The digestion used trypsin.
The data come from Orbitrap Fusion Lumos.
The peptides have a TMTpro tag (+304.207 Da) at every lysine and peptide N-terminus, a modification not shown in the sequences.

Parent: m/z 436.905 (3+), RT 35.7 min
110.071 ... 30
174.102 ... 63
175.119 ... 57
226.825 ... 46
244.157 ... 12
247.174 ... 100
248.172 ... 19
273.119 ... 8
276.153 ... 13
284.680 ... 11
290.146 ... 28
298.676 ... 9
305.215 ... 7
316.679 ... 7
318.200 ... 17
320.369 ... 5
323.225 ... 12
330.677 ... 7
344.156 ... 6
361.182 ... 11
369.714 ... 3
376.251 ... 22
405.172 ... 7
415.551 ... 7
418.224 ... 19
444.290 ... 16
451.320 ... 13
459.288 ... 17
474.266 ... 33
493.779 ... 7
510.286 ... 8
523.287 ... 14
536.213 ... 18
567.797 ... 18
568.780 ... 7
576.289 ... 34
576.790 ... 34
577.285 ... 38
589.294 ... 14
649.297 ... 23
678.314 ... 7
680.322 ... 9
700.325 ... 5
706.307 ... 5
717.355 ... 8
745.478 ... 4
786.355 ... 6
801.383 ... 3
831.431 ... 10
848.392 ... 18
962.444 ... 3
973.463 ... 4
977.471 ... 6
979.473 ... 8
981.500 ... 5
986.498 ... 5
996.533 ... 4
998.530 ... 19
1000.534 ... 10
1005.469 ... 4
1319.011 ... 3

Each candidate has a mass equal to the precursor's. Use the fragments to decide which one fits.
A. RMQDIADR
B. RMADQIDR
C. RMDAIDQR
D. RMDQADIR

Option A.

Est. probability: 99%
Assigned peaks: y1 (175.12), y2-NH3 (273.12), y2 (290.15), cleaved tag (305.22), y3-NH3 (344.16), y3 (361.18), b4++ (418.22), y4 (474.27), b6++ (510.29), b7++ (567.80), y5 (589.29), y6-NH3 (700.33), y6 (717.36), y7 (848.39)
Probable co-eluting peptide: AM(+15.99)HLMDDR/3 at m/z 436.88, with y3 (405.17), b2 (523.29), y4 (536.21), y5 (649.30), y6 (786.36)